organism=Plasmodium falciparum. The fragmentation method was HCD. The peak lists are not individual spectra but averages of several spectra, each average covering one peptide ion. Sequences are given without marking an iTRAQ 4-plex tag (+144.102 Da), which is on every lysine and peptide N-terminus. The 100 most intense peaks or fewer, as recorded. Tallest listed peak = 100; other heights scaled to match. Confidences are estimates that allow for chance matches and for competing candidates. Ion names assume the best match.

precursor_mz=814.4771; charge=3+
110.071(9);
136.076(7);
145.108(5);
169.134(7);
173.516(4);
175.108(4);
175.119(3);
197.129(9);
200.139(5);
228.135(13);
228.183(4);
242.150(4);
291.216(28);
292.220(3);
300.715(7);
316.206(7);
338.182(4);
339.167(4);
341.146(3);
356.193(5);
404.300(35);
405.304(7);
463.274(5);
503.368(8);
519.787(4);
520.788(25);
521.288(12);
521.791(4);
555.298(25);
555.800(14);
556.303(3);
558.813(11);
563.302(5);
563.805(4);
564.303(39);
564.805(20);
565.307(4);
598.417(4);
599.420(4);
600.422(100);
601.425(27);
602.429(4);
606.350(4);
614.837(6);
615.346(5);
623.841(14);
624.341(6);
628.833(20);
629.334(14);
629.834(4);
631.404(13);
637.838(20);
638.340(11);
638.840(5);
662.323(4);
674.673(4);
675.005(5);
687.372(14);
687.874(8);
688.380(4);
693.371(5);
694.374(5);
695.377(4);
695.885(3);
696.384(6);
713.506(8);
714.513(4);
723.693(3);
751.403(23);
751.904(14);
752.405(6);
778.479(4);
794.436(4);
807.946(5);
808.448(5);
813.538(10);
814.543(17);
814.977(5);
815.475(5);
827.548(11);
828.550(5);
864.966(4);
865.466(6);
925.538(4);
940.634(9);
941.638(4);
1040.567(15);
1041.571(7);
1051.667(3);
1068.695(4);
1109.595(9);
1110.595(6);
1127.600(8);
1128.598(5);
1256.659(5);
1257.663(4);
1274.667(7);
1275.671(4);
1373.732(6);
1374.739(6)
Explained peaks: 291.216 is y1, 404.300 is y2, 503.368 is y3, 600.422 is y4, 300.715 is y4++, 713.506 is y5, 827.548 is y6, 940.634 is y7, 1068.695 is y8, 631.404 is b3, 316.206 is b3++, 778.479 is b4, 925.538 is b5, 463.274 is b5++, 1040.567 is b6, 520.788 is b6++, 1127.600 is b7, 564.303 is b7++, 1274.667 is b8, 637.838 is b8++, 1373.732 is b9, 687.372 is b9++, 751.403 is b10++, 807.946 is b11++, 864.966 is b12++, 1051.667 is y8-NH3, 1109.595 is b7-H2O, 555.298 is b7-H2O++, 1256.659 is b8-H2O, 628.833 is b8-H2O++, 169.134 is int. PV-CO, 197.129 is int. PV, 200.139 is int. VQ-CO, 228.135 is int. VQ, 242.150 is int. QL, 356.193 is int. QLN, 145.108 is intact tag, 292.220 is y1 isotope, 405.304 is y2 isotope, 521.288 is b6++ isotope, 521.791 is b6++ 2nd isotope, 555.800 is b7-H2O++ isotope, 556.303 is b7-H2O++ 2nd isotope, 564.805 is b7++ isotope, 565.307 is b7++ 2nd isotope, 601.425 is y4 isotope, 602.429 is y4 2nd isotope, 629.334 is b8-H2O++ isotope, 629.834 is b8-H2O++ 2nd isotope, 638.340 is b8++ isotope, 638.840 is b8++ 2nd isotope, 687.874 is b9++ isotope, 688.380 is b9++ 2nd isotope, 714.513 is y5 isotope, 751.904 is b10++ isotope, 752.405 is b10++ 2nd isotope, 808.448 is b11++ isotope, 828.550 is y6 isotope, 865.466 is b12++ isotope, 941.638 is y7 isotope, 1041.571 is b6 isotope, 1110.595 is b7-H2O isotope, 1128.598 is b7 isotope, 1257.663 is b8-H2O isotope, 1275.671 is b8 isotope, 1374.739 is b9 isotope
Rank 1: KVDFFDSFVQLNIPVLK
Confidence in the match: 0.99
Could also be: none
Modified residues: only the fixed ones
Calculated mass: 2440.4095 Da
Cleavages seen: 14 of 16